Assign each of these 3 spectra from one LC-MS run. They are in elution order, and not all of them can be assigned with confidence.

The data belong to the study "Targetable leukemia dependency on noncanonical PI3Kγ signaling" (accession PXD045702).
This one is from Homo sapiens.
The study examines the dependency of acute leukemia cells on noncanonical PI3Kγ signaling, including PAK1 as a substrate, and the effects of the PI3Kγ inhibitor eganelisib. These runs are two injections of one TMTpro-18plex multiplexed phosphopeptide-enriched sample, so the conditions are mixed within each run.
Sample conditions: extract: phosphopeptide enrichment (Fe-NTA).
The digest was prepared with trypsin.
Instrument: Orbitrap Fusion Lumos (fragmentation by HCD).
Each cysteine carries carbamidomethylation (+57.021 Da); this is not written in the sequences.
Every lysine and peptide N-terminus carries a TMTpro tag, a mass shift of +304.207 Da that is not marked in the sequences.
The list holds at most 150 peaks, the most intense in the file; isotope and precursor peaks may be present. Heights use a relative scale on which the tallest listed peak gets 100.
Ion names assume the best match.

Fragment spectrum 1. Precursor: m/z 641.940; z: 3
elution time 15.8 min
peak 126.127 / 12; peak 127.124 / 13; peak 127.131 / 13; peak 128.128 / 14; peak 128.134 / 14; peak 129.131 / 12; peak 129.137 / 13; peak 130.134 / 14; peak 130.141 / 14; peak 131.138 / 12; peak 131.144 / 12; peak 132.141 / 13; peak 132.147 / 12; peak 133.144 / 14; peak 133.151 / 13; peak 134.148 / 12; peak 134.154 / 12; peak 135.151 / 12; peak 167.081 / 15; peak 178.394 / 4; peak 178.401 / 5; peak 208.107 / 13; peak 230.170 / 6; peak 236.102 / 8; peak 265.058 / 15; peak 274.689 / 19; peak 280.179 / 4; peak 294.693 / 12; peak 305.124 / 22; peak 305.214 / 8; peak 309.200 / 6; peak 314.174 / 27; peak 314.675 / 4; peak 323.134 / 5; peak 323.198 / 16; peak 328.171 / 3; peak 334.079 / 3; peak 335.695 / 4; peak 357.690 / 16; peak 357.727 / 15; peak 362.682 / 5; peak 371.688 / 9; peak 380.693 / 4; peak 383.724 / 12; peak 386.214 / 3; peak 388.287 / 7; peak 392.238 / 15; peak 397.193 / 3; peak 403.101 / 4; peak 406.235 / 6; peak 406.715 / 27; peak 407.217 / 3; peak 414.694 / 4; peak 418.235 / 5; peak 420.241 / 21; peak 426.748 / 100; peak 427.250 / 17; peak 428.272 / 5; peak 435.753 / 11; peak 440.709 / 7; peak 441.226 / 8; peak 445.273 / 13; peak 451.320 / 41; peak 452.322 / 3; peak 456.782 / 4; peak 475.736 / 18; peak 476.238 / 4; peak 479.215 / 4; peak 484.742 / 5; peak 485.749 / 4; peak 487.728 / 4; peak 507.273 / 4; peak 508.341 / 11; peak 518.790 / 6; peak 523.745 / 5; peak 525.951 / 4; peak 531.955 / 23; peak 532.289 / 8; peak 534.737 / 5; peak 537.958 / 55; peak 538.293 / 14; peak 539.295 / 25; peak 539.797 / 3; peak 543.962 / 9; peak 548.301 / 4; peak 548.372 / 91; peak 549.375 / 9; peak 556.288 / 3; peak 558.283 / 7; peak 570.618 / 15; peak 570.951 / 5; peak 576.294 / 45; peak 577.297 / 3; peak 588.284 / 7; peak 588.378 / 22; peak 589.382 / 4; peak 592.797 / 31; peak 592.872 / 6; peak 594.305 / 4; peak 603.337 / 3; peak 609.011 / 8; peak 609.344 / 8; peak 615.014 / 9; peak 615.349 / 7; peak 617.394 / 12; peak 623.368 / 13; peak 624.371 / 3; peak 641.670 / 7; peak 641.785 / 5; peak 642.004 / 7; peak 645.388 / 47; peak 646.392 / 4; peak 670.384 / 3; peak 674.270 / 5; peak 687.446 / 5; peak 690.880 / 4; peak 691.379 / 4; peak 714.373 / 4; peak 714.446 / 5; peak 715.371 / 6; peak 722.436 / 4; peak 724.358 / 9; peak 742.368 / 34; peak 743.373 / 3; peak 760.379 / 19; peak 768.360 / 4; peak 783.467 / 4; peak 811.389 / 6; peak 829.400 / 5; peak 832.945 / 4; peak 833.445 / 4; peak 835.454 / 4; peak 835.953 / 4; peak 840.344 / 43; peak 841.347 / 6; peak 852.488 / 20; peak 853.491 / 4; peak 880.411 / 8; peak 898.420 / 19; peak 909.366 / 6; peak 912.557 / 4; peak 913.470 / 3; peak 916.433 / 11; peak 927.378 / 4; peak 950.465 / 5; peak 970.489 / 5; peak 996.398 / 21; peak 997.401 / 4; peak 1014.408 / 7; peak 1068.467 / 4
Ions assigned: [(548.37, "y2+"), (576.29, "b3-H3PO4+"), (840.34, "b5-H2O+"), (451.32, "y1+"), (406.72, "y4++"), (420.24, "b1+"), (760.38, "b5-H3PO4+"), (274.69, "y2++"), (357.73, "y4-H3PO4++"), (128.13, "reporter"), (133.14, "reporter"), (130.14, "reporter"), (130.13, "reporter"), (128.13, "reporter"), (127.13, "reporter"), (127.12, "reporter"), (129.14, "reporter"), (132.14, "reporter"), (133.15, "reporter"), (135.15, "reporter"), (134.15, "reporter"), (132.15, "reporter"), (131.14, "reporter"), (129.13, "reporter"), (617.39, "y3-H3PO4+"), (131.14, "reporter"), (126.13, "reporter"), (134.15, "reporter"), (549.38, "y2+ iso1"), (441.23, "y5-H3PO4++"), (305.21, "intact tag"), (1014.41, "b7-H3PO4+"), (309.20, "y3-H3PO4++"), (841.35, "b5-H2O+ iso1"), (715.37, "y3+"), (714.45, "y4-H3PO4+"), (484.74, "y6-H3PO4++"), (674.27, "b3+"), (927.38, "b6-H2O+"), (507.27, "b2+"), (407.22, "y4++ iso1"), (452.32, "y1+ iso1"), (577.30, "b3-H3PO4+ iso1")]
Proposed sequence: DSS[Phospho]PSSS[Phospho]PS[Phospho]PK
Estimated probability: 0.90
Calculated mass: 1922.7962 Da

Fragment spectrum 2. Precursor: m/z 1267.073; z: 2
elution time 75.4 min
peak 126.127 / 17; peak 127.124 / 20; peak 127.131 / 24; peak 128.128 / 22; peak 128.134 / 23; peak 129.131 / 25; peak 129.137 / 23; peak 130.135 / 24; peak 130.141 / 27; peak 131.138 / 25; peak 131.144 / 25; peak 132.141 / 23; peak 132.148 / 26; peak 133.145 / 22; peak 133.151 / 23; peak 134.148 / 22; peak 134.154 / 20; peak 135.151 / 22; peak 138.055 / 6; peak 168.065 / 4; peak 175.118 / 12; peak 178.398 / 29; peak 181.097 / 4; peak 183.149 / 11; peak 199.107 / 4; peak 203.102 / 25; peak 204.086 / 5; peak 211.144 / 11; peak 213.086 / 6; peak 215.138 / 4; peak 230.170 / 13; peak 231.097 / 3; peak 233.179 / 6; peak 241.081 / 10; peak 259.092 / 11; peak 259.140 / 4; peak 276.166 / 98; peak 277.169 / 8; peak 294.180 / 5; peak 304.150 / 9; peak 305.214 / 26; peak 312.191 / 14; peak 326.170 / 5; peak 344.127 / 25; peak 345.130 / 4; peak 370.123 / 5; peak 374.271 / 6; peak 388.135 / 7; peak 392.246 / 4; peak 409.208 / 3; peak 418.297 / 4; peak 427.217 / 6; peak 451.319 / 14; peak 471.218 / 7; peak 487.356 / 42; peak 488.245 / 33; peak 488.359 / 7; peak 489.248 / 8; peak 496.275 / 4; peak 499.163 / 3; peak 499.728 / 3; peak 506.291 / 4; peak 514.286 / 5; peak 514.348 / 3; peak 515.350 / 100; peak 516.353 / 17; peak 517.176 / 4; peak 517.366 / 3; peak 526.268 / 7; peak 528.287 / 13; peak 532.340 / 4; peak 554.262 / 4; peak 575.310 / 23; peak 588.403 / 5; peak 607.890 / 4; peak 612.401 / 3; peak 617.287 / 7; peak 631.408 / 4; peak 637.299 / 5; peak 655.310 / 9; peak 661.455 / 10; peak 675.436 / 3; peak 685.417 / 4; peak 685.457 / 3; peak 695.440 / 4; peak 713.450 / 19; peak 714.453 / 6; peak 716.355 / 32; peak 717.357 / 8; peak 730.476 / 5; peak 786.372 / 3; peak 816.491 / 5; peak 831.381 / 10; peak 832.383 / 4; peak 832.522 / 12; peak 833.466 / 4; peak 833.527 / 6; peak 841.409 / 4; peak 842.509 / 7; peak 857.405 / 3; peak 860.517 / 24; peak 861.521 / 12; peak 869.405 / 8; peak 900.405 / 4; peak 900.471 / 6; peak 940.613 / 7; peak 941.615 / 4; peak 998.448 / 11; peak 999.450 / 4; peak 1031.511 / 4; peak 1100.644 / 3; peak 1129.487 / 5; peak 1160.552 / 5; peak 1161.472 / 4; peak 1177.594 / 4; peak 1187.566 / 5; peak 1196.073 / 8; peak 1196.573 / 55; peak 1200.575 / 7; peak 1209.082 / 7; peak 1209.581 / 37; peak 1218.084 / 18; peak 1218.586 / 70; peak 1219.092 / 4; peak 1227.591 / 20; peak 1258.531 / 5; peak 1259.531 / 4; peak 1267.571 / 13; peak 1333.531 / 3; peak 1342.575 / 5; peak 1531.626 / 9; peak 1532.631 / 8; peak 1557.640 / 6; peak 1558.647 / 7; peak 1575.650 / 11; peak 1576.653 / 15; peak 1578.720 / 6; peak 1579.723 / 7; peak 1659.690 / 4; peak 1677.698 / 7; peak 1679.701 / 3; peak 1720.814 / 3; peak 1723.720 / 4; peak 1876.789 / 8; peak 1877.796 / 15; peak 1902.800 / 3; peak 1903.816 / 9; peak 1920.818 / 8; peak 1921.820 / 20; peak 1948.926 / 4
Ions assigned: [(515.35, "b2+"), (276.17, "y2+"), (487.36, "a2+"), (488.25, "y4+"), (716.36, "y6+"), (130.14, "reporter"), (132.15, "reporter"), (305.21, "intact tag"), (131.14, "reporter"), (129.13, "reporter"), (131.14, "reporter"), (130.14, "reporter"), (860.52, "b5+"), (127.13, "reporter"), (133.15, "reporter"), (129.14, "reporter"), (132.14, "reporter"), (128.13, "reporter"), (134.15, "reporter"), (133.15, "reporter"), (128.13, "reporter"), (135.15, "reporter"), (127.12, "reporter"), (134.15, "reporter"), (713.45, "b4+"), (1218.08, "parent-H3PO4++"), (126.13, "reporter"), (516.35, "b2+ iso1"), (1576.65, "y14-H3PO4+ iso1"), (312.19, "int LPT"), (861.52, "b5+ iso1"), (832.52, "a5+"), (175.12, "y1+"), (1575.65, "y14-H3PO4+"), (831.38, "y7+"), (277.17, "y2+ iso1"), (489.25, "y4+ iso1"), (717.36, "y6+ iso1"), (1920.82, "y17-H3PO4+"), (617.29, "y5+"), (842.51, "b5-H2O+"), (488.36, "a2+ iso1"), (471.22, "y4-NH3+"), (714.45, "b4+ iso1"), (833.53, "a5+ iso1"), (374.27, "a1+"), (326.17, "int VEP"), (294.18, "int LPT-H2O"), (1161.47, "y10-H3PO4+"), (900.41, "y8-H3PO4+"), (259.14, "y2-NH3+"), (695.44, "b4-H2O+"), (832.38, "y7+ iso1"), (685.46, "a4+"), (612.40, "b3+")]
Proposed sequence: PLPTFPTSECTS[Phospho]DVEPDTR
Estimated probability: 0.65
Alternatives: PLPTFPTS[Phospho]ECTSDVEPDTR [0.15]; PLPTFPT[Phospho]SECTSDVEPDTR [0.10]; PLPTFPTSECT[Phospho]SDVEPDTR [0.10]

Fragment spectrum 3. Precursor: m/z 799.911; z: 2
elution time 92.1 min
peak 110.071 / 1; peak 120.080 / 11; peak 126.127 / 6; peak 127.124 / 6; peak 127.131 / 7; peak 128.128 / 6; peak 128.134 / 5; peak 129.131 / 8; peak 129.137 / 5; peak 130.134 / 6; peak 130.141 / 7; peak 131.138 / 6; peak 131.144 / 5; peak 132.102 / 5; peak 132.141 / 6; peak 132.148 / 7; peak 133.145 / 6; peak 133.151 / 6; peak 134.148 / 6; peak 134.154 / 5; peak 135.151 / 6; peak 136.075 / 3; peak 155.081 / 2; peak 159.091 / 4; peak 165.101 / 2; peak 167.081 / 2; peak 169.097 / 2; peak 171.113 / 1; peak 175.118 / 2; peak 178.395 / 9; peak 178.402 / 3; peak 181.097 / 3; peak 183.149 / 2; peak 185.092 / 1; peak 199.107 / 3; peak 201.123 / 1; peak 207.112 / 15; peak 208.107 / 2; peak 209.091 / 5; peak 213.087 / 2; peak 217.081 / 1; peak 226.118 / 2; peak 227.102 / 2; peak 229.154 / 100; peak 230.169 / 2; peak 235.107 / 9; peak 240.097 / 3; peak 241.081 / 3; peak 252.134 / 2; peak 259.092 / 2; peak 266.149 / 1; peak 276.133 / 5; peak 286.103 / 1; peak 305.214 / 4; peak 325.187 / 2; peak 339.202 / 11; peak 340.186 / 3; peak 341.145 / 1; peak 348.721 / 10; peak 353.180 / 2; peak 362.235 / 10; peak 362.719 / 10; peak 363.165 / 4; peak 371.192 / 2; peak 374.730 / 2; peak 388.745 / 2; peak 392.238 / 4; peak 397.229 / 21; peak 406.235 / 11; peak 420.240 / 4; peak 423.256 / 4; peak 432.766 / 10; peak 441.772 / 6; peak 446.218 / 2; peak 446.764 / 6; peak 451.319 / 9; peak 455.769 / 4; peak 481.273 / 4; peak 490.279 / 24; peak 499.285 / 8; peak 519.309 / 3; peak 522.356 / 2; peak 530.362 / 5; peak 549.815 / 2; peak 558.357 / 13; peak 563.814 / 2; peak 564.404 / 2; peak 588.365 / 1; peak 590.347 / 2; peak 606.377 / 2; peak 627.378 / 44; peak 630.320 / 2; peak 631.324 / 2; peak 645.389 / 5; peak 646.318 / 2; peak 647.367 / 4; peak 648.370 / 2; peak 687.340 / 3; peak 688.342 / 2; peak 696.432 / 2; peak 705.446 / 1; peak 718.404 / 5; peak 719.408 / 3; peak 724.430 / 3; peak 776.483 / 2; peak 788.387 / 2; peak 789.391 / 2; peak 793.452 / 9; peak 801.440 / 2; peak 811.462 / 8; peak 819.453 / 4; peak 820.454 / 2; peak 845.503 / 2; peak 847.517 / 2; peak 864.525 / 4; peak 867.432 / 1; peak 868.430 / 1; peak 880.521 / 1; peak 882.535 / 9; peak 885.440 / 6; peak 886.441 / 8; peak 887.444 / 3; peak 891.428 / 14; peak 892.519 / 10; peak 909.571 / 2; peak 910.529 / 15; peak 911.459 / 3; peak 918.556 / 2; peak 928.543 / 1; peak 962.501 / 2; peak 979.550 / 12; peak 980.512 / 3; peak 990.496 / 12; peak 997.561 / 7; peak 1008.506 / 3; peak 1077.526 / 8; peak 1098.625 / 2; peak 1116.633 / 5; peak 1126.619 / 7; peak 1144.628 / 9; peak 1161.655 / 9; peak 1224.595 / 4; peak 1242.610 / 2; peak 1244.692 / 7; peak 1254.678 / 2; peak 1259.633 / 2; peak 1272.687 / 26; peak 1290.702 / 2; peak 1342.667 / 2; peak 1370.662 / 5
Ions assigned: [(229.15, "y2+"), (627.38, "b4-H3PO4+"), (1272.69, "b10-H3PO4+"), (910.53, "b7-H3PO4+"), (207.11, "int SF-CO"), (891.43, "b6-H2O+"), (558.36, "b3+"), (990.50, "b7-H2O+"), (339.20, "y3-H2O+"), (120.08, "immonium F"), (362.24, "b1+"), (235.11, "int SF"), (1144.63, "b9-H3PO4+"), (811.46, "b6-H3PO4+"), (1077.53, "b8-H2O+"), (129.13, "reporter"), (997.56, "b8-H3PO4+"), (127.13, "reporter"), (132.15, "reporter"), (130.14, "reporter"), (128.13, "reporter"), (131.14, "reporter"), (133.15, "reporter"), (133.15, "reporter"), (132.14, "reporter"), (134.15, "reporter"), (130.13, "reporter"), (126.13, "reporter"), (135.15, "reporter"), (127.12, "reporter"), (131.14, "reporter"), (129.14, "reporter"), (134.15, "reporter"), (128.13, "reporter"), (530.36, "a3+"), (1370.66, "b10+"), (276.13, "int FQ"), (363.17, "int SFQ"), (1224.60, "b9-H2O+"), (305.21, "intact tag"), (1008.51, "b7+"), (724.43, "b5-H3PO4+"), (340.19, "y3-NH3+"), (980.51, "a7+"), (226.12, "int QP"), (167.08, "int PS-H2O"), (1342.67, "a10+"), (1242.61, "b9+"), (371.19, "int PSVS"), (646.32, "int PSVSFQ"), (185.09, "int PS")]
Proposed sequence: GPVS[Phospho]PSVSFQPL
Estimated probability: 0.98
Calculated mass: 1597.8078 Da